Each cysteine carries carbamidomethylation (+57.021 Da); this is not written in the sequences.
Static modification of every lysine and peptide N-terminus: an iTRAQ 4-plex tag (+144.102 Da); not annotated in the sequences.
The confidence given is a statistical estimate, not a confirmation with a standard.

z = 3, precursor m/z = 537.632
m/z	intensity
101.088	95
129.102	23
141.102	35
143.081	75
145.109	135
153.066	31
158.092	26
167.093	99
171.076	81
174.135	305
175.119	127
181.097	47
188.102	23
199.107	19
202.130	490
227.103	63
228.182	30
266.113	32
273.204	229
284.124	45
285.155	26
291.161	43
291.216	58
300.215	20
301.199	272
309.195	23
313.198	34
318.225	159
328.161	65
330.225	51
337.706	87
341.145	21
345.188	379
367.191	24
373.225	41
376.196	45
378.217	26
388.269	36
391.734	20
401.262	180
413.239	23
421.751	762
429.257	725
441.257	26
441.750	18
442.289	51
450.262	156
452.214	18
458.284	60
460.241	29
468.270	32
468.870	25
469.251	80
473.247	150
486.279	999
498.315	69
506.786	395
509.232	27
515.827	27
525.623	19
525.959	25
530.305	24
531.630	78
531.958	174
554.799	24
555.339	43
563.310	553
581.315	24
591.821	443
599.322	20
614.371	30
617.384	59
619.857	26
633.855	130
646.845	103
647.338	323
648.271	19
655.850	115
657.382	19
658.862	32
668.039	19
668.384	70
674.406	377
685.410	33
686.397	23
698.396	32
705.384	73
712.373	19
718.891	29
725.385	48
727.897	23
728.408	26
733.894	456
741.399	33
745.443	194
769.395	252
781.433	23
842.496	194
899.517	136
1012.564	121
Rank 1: GVQGP[+15.9949]P[+15.9949]GPAGKP[+15.9949]GR (75%)
Peak identities: {"143.081": "internal GP[+15.9949]-28", "145.109": "cleaved tag", "158.092": "y1-17", "171.076": "internal GP[+15.9949]", "174.135": "a1", "175.119": "y1", "199.107": "internal P[+15.9949]P[+15.9949]-28", "202.130": "b1", "227.103": "internal P[+15.9949]P[+15.9949]", "273.204": "a2", "284.124": "internal GP[+15.9949]P[+15.9949]", "285.155": "internal VQG", "301.199": "b2", "309.195": "y4^2", "328.161": "y3-17", "330.225": "internal GK", "337.706": "y5^2", "341.145": "internal GP[+15.9949]P[+15.9949]G", "345.188": "y3", "373.225": "y6^2", "401.262": "a3", "413.239": "y7-17^2", "421.751": "y7^2", "429.257": "b3", "441.750": "y8-17^2", "450.262": "y8^2", "452.214": "internal P[+15.9949]P[+15.9949]GPA", "458.284": "a4", "468.270": "b4-18", "469.251": "b4-17", "486.279": "b4", "498.315": "internal PAGK", "506.786": "y9^2", "509.232": "internal P[+15.9949]P[+15.9949]GPAG", "531.630": "precursor-18^3", "531.958": "precursor-17^3", "554.799": "y10-17^2", "563.310": "y10^2", "581.315": "b5-18", "591.821": "y11^2", "599.322": "b5", "617.384": "y4", "633.855": "b11^2", "647.338": "y12-17^2", "655.850": "y12^2", "657.382": "y5-17", "668.384": "internal P[+15.9949]GPAGK", "674.406": "y5", "705.384": "y13^2", "712.373": "b6", "718.891": "b13^2", "741.399": "a7", "745.443": "y6", "769.395": "b7", "842.496": "y7", "899.517": "y8", "1012.564": "y9"}

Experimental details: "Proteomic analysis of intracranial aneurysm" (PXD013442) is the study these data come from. Sample source (organism): Homo sapiens. The digesting enzyme was trypsin. Instrument: LTQ Orbitrap; fragmentation: HCD.